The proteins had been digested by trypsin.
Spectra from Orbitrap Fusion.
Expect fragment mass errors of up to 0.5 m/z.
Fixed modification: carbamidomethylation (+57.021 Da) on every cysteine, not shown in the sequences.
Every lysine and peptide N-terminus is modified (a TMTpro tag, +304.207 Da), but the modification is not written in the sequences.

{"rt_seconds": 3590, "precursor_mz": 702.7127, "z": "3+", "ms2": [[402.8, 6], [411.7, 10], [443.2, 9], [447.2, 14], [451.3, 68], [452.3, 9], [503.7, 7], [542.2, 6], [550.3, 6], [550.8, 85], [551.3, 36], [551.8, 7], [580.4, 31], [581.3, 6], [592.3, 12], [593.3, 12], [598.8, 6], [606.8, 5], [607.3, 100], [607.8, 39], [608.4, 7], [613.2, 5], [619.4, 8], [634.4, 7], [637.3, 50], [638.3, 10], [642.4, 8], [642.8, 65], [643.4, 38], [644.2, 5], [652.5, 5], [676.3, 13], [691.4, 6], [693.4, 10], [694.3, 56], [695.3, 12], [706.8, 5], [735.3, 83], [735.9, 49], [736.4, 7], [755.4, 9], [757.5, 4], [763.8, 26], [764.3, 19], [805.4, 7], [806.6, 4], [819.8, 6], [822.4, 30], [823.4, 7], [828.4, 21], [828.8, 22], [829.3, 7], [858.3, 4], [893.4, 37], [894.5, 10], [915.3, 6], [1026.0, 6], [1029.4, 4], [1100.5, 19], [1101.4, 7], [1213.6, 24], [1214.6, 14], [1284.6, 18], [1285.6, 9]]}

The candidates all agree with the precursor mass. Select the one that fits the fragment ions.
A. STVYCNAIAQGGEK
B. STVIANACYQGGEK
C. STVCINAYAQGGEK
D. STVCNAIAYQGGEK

Choice A, STVYCNAIAQGGEK. How many b and y ions does each candidate match? 19 for A, 11 for B, 13 for C and 10 for D.

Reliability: 99%
Fragment assignments:
mz,ion
451.3,y1
580.4,y2
637.3,y3
694.3,y4
822.4,y5
411.7,y5++
893.4,y6
447.2,y6++
503.7,y7++
592.3,b3
755.4,b4
915.3,b5
1029.4,b6
1100.5,b7
550.8,b7++
1213.6,b8
607.3,b8++
1284.6,b9
642.8,b9++
706.8,b10++
735.3,b11++
763.8,b12++
828.8,b13++
619.4,y3-H2O
805.4,y5-NH3
676.3,y10++ or y4-H2O
452.3,y1 isotope
581.3,y2 isotope
638.3,y3 isotope
695.3,y4 isotope
806.6,y5-NH3 isotope
823.4,y5 isotope
894.5,y6 isotope
1101.4,b7 isotope
1214.6,b8 isotope
1285.6,b9 isotope